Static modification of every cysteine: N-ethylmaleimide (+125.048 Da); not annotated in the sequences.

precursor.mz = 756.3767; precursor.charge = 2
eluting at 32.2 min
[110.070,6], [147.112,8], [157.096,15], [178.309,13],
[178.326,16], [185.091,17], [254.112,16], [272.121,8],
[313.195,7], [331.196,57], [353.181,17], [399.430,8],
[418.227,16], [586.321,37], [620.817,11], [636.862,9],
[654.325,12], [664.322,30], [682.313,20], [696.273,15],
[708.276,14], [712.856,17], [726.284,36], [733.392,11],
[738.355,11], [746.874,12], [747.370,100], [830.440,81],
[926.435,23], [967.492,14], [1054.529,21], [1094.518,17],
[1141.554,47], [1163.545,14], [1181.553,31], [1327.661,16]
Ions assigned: {"110.070": "imm. H", "147.112": "y1", "157.096": "a2", "185.091": "b2", "254.112": "b3-H2O", "272.121": "b3", "331.196": "y3", "353.181": "b4-H2O", "418.227": "y4", "586.321": "y6", "620.817": "y12²⁺", "682.313": "b7", "712.856": "y14²⁺", "733.392": "y7", "747.370": "precursor-H2O²⁺", "830.440": "y8", "926.435": "b9", "967.492": "y9", "1054.529": "y10", "1094.518": "b11", "1141.554": "y11", "1163.545": "b12-H2O", "1181.553": "b12", "1327.661": "y13"}
Match: SPSVSSHPFPASPSK (secure, 99%)
Molecular formula: C67H102N18O22
Monoisotopic mass: 1510.7416 Da
Explained intensity: 77%
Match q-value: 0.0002
Observed mass: 1510.739 Da
Residues whose order the peaks leave open: P10-A11, P13-S14

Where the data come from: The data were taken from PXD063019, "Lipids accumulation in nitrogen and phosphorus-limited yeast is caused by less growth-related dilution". Species listed for the study: Yarrowia lipolytica and Rhodotorula toruloides. Conditions of this sample: strain: IFO0880; material: cells; method: label-free data-dependent acquisition, Orbitrap Fusion Lumos. The proteins underwent trypsin digestion. Frag. method: HCD.